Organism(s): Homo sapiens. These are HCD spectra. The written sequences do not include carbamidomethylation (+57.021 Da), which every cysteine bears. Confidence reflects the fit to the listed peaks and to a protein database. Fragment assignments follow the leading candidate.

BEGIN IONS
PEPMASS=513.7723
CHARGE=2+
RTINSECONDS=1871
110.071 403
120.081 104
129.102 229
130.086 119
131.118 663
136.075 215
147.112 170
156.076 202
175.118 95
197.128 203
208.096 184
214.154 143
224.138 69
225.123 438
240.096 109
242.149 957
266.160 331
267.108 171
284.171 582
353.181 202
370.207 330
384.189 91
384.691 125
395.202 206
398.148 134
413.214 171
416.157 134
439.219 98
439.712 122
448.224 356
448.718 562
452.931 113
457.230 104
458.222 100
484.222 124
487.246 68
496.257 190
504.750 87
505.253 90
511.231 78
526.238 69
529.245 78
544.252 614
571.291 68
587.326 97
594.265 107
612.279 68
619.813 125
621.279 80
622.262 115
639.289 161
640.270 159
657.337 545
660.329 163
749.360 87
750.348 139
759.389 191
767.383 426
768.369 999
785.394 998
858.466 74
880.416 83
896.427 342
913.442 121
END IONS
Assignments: 147.112 [y1 +K]; 284.171 [y2 +H]; 413.214 [y3 +E]; 544.252 [y4 +M]; 657.337 [y5 +I]; 785.394 [y6 +Q]; 457.230 [y7(2+) +Q]; 242.149 [b2 +LQ]; 370.207 [b3 +Q]; 129.102 [y1-H2O]; 130.086 [y1-NH3]; 266.160 [y2-H2O]; 395.202 [y3-H2O]; 526.238 [y4-H2O]; 767.383 [y6-H2O]; 768.369 [y6-NH3]; 384.691 [y6-NH3(2+)]; 896.427 [y7-NH3]; 448.224 [y7-H2O(2+)]; 448.718 [y7-NH3(2+)]; 224.138 [b2-H2O]; 225.123 [b2-NH3]; 353.181 [b3-NH3]; 214.154 [a2]; 267.108 [int EH]; 398.148 [int MEH]; 511.231 [int IMEH]; 110.071 [imm H]
Interpretation: LQQIMEHK
Assignment confidence: 0.99
PTMs: none
Chemical formula: C44H75N13O13S
Mass error: -2.7 ppm
Matched intensity: 67%
Species: Homo sapiens
Stretches of unproven order: none